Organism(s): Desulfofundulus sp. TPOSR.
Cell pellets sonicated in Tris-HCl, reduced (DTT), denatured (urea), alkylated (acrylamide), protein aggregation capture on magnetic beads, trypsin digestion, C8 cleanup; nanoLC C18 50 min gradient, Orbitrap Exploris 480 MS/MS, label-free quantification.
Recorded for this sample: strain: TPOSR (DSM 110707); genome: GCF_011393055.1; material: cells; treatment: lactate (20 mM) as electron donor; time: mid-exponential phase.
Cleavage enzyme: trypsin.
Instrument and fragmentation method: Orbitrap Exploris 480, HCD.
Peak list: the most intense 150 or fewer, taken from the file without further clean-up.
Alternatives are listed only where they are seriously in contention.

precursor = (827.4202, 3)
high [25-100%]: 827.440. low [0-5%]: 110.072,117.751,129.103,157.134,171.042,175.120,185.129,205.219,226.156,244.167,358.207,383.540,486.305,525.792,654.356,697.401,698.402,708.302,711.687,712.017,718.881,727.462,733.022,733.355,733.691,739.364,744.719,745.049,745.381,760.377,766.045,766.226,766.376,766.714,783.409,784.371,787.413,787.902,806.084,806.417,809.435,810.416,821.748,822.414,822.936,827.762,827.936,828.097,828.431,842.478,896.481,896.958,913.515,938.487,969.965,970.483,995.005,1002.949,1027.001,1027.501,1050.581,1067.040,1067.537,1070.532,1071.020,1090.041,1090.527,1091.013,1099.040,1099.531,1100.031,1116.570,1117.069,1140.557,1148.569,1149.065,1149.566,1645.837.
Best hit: AIVGSNM[Oxidation]FAHESGIHADGALKNPK - 99%
Mods: oxidation on M7
Formula: C107H170N32O34S
Explained intensity: 28%
Bonds covered: 16 of 23
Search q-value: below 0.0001
Residues the ladder does not order: A1-I2, M7-F8, S12-I14, G18-L20, P23-K24
Annotation: 157.134 [a2], 766.376 [y22^3 13C], 185.129 [b2], 766.045 [y22^3], 733.355 [y21^3 13C], 1149.065 [y22^2 13C], 1099.040 [y21^2], 733.022 [y21^3], 1148.569 [y22^2], 766.714 [y22^3 13C2], 913.515 [y9], 1027.001 [y19^2], 1116.570 [y22-CH4SO^2], 806.417 [parent-CH4SO^3 13C], 787.413 [y15^2], 244.167 [y2], 1067.040 [y21-CH4SO^2], 1070.532 [y20^2], 525.792 [y10^2], 1067.537 [y21-CH4SO^2 13C], 1027.501 [y19^2 13C], 1090.527 [y21-NH3^2], 821.748 [parent-NH3^3], 806.084 [parent-CH4SO^3], 969.965 [y18^2], 1117.069 [y22-CH4SO^2 13C], 358.207 [y3], 842.478 [y8], 1050.581 [y10], 727.462 [y7], 718.881 [y14^2], 733.691 [y21^3 13C2], 110.072 [immonium H], 1149.566 [y22^2 13C2], 486.305 [y4], 896.481 [y9-NH3], 995.005 [y19-CH4SO^2], 822.936 [y16^2], 784.371 [b15^2], 654.356 [y13^2], 1090.041 [y21-H2O^2], 129.103 [y1-H2O], 226.156 [y2-H2O]